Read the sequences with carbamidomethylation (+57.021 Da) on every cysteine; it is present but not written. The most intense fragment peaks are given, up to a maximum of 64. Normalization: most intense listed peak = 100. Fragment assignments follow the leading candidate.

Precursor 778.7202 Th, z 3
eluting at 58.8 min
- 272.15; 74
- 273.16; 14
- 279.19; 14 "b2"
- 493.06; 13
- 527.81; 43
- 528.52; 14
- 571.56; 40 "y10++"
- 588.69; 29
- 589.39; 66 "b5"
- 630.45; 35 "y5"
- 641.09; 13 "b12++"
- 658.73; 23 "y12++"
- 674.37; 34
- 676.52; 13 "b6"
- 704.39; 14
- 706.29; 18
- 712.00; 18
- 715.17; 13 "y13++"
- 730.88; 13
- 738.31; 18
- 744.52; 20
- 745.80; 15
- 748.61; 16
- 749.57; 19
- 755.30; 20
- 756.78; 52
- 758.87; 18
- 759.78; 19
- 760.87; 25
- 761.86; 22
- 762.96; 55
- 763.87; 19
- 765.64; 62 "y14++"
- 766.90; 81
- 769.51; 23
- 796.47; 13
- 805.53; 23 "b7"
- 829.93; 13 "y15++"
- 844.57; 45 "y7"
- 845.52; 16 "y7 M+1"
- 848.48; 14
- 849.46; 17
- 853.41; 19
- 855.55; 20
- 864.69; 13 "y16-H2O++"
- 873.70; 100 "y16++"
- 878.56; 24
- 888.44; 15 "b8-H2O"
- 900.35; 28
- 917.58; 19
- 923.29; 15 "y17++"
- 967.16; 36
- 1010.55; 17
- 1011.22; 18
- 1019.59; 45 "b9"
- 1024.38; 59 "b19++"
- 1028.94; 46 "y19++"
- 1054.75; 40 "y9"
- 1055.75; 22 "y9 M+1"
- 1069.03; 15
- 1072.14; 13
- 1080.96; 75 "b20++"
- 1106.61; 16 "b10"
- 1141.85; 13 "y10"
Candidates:
1. YDPNVSETLSSSPIDVDQVIR: near certain
Monoisotopic mass: 2333.1387 Da
Share of listed intensity explained: 46%
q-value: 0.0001
From protein: Spliced leader RNA PSE-promoter transcription factor, putative (Tb07.27M11.650, Q57WR3)
Precursor neutral mass: 2333.139 Da

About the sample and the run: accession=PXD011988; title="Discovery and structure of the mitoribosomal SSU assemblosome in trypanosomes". The biological material was derived from Trypanosoma brucei brucei TREU927. Sample details: strain: TREU927; material: affinity-purified mitoribosomal small subunit assembly intermediate. Digestion of the proteins employed trypsin. Recorded on LTQ Orbitrap Elite. Fragment masses are of low resolution, good to about 0.5 m/z.